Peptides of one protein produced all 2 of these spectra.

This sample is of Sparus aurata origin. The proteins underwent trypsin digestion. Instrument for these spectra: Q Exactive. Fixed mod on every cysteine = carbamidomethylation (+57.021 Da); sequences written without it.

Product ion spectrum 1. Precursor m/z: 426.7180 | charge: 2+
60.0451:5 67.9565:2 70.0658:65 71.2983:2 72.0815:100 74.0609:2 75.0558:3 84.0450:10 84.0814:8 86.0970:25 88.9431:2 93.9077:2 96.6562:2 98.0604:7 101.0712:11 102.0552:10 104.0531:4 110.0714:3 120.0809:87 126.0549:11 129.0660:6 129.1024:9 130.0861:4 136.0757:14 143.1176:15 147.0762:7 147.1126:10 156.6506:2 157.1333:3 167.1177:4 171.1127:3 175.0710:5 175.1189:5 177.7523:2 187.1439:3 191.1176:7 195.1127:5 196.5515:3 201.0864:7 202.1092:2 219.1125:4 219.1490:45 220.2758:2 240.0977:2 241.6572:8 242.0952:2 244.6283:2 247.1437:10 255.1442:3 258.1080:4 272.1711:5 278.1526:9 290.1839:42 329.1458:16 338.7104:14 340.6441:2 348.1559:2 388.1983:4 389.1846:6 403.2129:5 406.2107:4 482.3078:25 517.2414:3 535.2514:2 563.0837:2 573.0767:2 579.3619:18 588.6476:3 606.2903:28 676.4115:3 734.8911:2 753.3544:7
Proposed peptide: VFAEQMK (0.99)
Matched peaks:
- Imm-V, 72.0815
- Imm-E-H2O, 84.0450
- Imm-K-NH3, 84.0814
- Imm-Q, 101.0712
- Imm-E, 102.0552
- Imm-M, 104.0531
- Imm-F, 120.0809
- y1-H2O, 129.1024
- y1-NH3, 130.0861
- y1, 147.1126
- internal-FA-CO, 191.1176
- internal-AE, 201.0864
- internal-FA, 219.1125
- a2, 219.1490
- internal-EQ-H2O, 240.0977
- b2, 247.1437
- internal-EQ, 258.1080
- y2, 278.1526
- a3, 290.1839
- internal-AEQ, 329.1458
- internal-FAE, 348.1559
- y3-H2O, 388.1983
- y3-NH3, 389.1846
- y3, 406.2107
- y4-H2O, 517.2414
- y4, 535.2514
- y5, 606.2903
- y6, 753.3544

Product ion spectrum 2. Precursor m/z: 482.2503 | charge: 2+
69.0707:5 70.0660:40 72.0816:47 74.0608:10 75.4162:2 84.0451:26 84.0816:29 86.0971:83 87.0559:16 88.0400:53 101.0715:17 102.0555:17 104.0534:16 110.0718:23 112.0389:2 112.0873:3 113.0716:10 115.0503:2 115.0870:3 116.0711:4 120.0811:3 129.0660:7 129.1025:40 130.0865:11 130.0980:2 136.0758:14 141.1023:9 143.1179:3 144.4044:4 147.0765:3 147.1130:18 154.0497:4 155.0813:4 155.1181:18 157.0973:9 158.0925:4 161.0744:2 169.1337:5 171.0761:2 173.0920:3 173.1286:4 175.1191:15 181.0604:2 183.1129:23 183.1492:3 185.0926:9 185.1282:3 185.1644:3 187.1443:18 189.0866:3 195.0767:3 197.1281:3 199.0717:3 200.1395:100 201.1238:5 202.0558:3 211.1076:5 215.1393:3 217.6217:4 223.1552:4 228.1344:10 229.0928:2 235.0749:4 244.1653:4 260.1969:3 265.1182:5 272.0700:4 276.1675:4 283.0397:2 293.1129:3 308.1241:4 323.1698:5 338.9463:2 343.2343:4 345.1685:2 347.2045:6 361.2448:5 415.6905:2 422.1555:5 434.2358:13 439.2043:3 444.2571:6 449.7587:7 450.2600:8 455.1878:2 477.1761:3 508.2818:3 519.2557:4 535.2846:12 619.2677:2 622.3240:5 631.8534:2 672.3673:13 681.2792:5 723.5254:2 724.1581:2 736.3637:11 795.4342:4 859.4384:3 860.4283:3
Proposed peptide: NINNM[Oxidation]TIK (0.99)
Matched peaks:
- Imm-T, 74.0608
- Imm-K-NH3, 84.0816
- Imm-L/I, 86.0971
- a1, 87.0559
- Imm-M, 104.0534
- y1-H2O, 129.1025
- y1-NH3, 130.0865
- y1, 147.1130
- a2, 200.1395
- b2-NH3, 211.1076
- b2, 228.1344
- y2, 260.1969
- y3-H2O, 343.2343
- y3, 361.2448
- internal-NNM[Oxidation]T, 477.1761
- y4, 508.2818
- y5, 622.3240
- y6-CH4SO, 672.3673
- y6, 736.3637

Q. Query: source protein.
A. Aldehyde dehydrogenase 1 family member L1 (ALDH1L1, A0A671UEE5).

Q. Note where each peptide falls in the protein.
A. VFAEQMK (342-348), NINNMTIK (460-467).

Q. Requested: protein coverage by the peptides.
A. They cover 2% of the protein, 15 of its 950 residues.